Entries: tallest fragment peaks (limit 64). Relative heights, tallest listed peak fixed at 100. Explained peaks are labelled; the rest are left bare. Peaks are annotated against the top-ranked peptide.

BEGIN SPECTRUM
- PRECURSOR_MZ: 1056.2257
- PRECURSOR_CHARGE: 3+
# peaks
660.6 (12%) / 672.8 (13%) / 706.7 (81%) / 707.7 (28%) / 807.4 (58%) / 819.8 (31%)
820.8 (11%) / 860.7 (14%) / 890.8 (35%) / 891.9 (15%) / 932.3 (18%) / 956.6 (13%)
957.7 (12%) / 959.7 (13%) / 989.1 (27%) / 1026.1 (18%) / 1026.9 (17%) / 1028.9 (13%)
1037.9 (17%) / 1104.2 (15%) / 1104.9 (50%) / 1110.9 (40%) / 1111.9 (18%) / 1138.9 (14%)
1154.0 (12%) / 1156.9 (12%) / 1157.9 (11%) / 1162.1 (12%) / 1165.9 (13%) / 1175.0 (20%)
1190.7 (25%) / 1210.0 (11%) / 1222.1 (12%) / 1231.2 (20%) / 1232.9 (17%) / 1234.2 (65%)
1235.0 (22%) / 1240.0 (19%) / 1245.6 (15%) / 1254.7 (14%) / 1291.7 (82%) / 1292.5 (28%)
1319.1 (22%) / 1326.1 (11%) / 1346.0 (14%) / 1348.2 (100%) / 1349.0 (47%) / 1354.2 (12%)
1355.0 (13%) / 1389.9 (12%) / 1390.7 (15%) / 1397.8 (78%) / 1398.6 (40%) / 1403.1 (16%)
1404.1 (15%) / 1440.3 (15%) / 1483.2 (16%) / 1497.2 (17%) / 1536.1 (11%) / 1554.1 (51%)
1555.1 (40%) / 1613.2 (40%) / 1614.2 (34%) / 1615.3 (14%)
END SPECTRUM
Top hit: unidentified

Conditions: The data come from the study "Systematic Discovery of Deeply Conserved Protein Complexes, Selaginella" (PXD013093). Source species: Selaginella moellendorffii. Sample conditions: run type: fraction series; material: green tissue; extract: native protein extract, size exclusion chromatography; fraction: SEC fraction 20. The protease here was trypsin. Which instrument? Orbitrap Fusion Lumos. Fragment tolerance: 0.5 m/z.